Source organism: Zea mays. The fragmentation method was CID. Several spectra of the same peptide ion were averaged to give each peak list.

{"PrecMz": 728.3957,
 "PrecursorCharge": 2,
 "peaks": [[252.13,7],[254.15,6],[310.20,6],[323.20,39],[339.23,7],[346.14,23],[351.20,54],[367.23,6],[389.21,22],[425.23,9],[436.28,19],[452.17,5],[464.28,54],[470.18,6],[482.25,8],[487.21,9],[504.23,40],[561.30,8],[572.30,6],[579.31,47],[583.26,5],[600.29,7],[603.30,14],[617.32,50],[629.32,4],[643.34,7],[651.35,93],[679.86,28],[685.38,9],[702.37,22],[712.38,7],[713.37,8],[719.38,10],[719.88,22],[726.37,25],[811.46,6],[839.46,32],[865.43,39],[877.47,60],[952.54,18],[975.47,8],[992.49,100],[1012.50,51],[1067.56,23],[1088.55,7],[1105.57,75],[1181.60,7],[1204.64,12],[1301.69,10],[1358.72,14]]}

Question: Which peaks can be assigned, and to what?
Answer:
b3	252.13
internal GPV	254.15
internal PVI	310.20
a4	323.20
b4	351.20
internal GPVI	367.23
y3	389.21
internal PVID	425.23
a5	436.28
b5	464.28
y4-17	487.21
y4	504.23
b6-18	561.30
internal PVIDF	572.30
b6	579.31
y5-17	600.29
y5	617.32
y11(2+)	651.35
y12(2+)	679.86
internal PVIDFL	685.38
y6-18	712.38
y6-17	713.37
prec-18(2+)	719.38
prec-17(2+)	719.88
b7	726.37
a8	811.46
b8	839.46
y7	877.47
b9	952.54
y8-17	975.47
y8	992.49
b10	1067.56
y9-17	1088.55
y9	1105.57
b11	1181.60
y10	1204.64
y11	1301.69
y12	1358.72

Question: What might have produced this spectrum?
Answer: {"PGPVIDFLLDNQK": 0.99}